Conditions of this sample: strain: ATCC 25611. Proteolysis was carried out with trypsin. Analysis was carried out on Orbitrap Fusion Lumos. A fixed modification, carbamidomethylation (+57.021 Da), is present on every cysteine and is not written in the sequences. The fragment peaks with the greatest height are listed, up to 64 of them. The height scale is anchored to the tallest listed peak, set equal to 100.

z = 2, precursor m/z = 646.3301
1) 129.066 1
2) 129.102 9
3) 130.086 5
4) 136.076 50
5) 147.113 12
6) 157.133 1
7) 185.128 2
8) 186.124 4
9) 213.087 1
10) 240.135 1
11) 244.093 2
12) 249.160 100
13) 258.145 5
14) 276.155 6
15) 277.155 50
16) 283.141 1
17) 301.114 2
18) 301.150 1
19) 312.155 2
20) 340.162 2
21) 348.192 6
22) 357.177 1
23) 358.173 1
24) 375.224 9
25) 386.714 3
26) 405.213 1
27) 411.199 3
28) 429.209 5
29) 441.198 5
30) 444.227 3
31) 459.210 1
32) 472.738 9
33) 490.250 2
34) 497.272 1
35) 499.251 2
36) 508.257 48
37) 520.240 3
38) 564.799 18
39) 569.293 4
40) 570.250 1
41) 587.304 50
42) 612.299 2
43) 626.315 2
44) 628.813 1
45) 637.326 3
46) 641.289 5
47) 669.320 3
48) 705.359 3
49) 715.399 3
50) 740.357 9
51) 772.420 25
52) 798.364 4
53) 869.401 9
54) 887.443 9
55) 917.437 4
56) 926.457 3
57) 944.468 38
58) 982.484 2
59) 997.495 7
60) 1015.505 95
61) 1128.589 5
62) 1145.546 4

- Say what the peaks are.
  y1 (147.113) | y2 (276.155) | y3 (375.224) | y4 (490.250) | y5 (587.304) | y6 (715.399) | y7 (772.420) | y7++ (386.714) | y8 (887.443) | y8++ (444.227) | y9 (944.468) | y9++ (472.738) | y10 (1015.505) | y10++ (508.257) | y11 (1128.589) | y11++ (564.799) | b2 (277.155) | b3 (348.192) | b4 (405.213) | b5 (520.240) | b7 (705.359) | b9 (917.437) | b11 (1145.546) | y1-H2O (129.102) | y1-NH3 (130.086) | y2-H2O (258.145) | y5-H2O (569.293) | y9-H2O (926.457) | y10-H2O (997.495) | y10-H2O++ (499.251) | a2 (249.160) | precursor-H2O++ (637.326) | int AG (129.066) | int LA-CO (157.133) | int LA (185.128) | int GK (186.124) | int PD (213.087) | int AGD (244.093) | int AGDG (301.114) | int DGK (301.150) | int PDV (312.155) | int LAGD (357.177) | int GDGK (358.173) | int PDVE (441.198) | Imm-Y (136.076)

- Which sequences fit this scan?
  YLAGDGKPDVEK
Assignment confidence: 99%

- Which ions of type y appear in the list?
  y1, y2, y3, y4, y5, y6, y7, y8, y9, y10 and y11.

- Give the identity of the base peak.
  mz=249.160; ion=a2; description=the first 2 residues (YL), charge 1+, minus CO

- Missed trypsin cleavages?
  No missed sites.

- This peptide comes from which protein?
  Flavin oxidoreductase (CTI16_04840, A0AAJ3V9Z3), residues 145 to 156; number of other genes with the same peptide: 4.